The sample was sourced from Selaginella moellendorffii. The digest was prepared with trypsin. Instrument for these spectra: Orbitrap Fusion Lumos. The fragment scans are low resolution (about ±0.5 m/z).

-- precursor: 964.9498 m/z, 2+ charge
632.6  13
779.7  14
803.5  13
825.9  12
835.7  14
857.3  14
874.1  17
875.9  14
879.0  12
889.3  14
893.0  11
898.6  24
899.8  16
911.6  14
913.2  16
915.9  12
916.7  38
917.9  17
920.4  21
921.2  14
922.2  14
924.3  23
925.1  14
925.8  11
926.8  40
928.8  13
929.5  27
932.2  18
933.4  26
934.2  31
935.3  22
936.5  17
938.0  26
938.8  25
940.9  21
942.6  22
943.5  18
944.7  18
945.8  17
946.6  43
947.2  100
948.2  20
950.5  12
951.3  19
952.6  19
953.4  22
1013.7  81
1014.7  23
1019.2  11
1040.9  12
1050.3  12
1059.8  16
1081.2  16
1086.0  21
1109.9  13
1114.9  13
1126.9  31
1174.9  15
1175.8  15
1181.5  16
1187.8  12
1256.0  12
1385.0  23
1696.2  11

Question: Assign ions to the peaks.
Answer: y6 632.6, y7 779.7, b7 803.5, b8-18 898.6, b8-18+i 899.8, b8 916.7, b8+i 917.9, y8 926.8, y9 1013.7, y9+i 1014.7, y10 1126.9, y11 1256.0, y12 1385.0, b15 1696.2

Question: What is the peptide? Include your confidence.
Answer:
- SQESLEELSFM(ox)NNGISK, 99%